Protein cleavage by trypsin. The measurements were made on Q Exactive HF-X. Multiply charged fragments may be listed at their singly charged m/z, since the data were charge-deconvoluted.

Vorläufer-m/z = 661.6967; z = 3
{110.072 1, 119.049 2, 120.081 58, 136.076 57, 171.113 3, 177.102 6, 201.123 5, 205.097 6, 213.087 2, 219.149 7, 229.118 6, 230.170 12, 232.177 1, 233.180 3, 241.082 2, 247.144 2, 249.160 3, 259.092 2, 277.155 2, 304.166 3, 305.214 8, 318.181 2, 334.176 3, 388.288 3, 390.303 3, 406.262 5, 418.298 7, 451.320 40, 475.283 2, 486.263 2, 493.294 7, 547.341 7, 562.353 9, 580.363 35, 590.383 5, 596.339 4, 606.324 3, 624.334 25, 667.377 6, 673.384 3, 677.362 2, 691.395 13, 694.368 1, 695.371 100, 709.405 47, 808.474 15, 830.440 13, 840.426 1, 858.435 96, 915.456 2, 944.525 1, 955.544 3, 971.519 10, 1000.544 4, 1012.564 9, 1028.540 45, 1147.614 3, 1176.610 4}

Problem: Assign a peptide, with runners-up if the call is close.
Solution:
#1 [TMTpro]-TSMAYIGFVEEK[TMTpro] 0.99

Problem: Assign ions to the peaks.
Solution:
  120.081 imm. F
  136.076 imm. Y
  171.113 internal IG
  177.102 internal GF-CO
  201.123 internal VE-CO
  205.097 internal GF
  219.149 internal FV-CO
  229.118 internal VE
  241.082 internal EE-H2O
  247.144 internal FV
  249.160 internal YI-CO
  259.092 internal EE
  277.155 internal YI
  304.166 internal GFV
  305.214 whole tag
  318.181 internal IGF
  334.176 internal YIG
  406.262 b1
  451.320 y1
  475.283 b2-H2O
  493.294 b2
  562.353 y2-H2O
  580.363 y2
  596.339 a3
  606.324 b3-H2O
  624.334 b3
  667.377 a4
  677.362 b4-H2O
  691.395 y3-H2O
  695.371 b4
  709.405 y3
  808.474 y4
  830.440 a5
  840.426 b5-H2O
  858.435 b5
  955.544 y5
  971.519 b6
  1000.544 a7
  1012.564 y6
  1028.540 b7

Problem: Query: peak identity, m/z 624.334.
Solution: m/z 624.334 is labelled b3, which refers to the first 3 residues (TSM), charge 1+.

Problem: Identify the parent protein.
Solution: PDZ and LIM domain protein 5-like (LOC103062788, A0A9F2WB60), residues 378 to 389.

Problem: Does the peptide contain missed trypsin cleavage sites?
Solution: Zero missed sites.

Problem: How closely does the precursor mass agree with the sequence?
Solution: Calculated m/z 661.6966 implies an error of +0.1 ppm.